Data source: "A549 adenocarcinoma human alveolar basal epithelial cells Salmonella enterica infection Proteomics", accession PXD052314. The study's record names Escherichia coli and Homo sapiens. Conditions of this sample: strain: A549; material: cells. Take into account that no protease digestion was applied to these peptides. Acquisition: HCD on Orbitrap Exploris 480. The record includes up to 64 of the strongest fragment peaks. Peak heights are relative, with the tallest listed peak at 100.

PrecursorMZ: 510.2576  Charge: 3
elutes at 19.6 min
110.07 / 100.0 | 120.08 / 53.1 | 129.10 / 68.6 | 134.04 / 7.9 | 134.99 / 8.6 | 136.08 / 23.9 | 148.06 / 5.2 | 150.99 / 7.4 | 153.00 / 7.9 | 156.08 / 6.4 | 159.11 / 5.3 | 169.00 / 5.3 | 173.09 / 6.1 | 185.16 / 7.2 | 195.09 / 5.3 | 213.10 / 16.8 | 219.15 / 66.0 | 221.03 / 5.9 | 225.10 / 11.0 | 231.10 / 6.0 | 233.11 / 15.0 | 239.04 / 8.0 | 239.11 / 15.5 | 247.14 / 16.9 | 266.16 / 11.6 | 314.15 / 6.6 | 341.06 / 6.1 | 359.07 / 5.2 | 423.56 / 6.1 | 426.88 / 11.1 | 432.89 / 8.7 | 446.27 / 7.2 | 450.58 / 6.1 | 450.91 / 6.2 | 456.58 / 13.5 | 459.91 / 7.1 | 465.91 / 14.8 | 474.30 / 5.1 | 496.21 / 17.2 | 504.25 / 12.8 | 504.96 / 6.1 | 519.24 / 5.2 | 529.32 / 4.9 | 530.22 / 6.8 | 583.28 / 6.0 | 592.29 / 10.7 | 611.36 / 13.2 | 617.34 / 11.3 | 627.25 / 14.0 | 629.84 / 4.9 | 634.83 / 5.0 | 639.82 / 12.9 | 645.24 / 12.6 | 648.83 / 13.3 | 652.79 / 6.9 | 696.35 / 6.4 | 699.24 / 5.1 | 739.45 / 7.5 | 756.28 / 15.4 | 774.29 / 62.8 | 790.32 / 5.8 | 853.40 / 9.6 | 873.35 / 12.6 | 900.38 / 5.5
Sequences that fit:
#1 HTEQMYKHKLVD, probability 0.99
Bond coverage: 10 of 11
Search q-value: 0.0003
Species: Homo sapiens
Order taken from the database: E3-Q4
Ion assignments: 134.04 = y1; 233.11 = y2; 474.30 = y4; 611.36 = y5; 739.45 = y6; 696.35 = y11^2; 239.11 = b2; 496.21 = b4; 627.25 = b5; 790.32 = b6; 592.29 = b9^2; 648.83 = b10^2; 519.24 = b8-H2O^2; 583.28 = b9-H2O^2; 639.82 = b10-H2O^2; 504.25 = p-H2O^3; 110.07 = immonium H; 136.08 = immonium Y